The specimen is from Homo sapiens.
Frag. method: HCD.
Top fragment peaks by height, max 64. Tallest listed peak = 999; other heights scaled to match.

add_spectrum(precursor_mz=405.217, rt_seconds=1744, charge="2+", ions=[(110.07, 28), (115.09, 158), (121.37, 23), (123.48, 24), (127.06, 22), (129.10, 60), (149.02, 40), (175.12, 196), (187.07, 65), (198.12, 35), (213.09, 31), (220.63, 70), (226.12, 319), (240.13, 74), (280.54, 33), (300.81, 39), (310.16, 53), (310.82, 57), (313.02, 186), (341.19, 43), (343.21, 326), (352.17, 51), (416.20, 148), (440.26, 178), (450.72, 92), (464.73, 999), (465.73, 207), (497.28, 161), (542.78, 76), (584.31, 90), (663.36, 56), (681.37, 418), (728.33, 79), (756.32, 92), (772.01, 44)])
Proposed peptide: QPSGPPAR [99%]
PTMs: none
Theoretical neutral mass: 808.4192 Da
Source protein: DNA excision repair protein ERCC-1 (ERCC1, P07992)
Location: 12-19
Taxon: Homo sapiens
Neutral mass: 808.419 Da
Annotated peaks: 681.37 (y_7), 343.21 (y_3), 226.12 (b_2), 175.12 (y_1), 440.26 (y_4), 497.28 (y_5), 584.31 (y_6), 220.63 (y_4(2+)), 663.36 (y_7-18), 341.19 (y_7(2+)), 198.12 (a_2)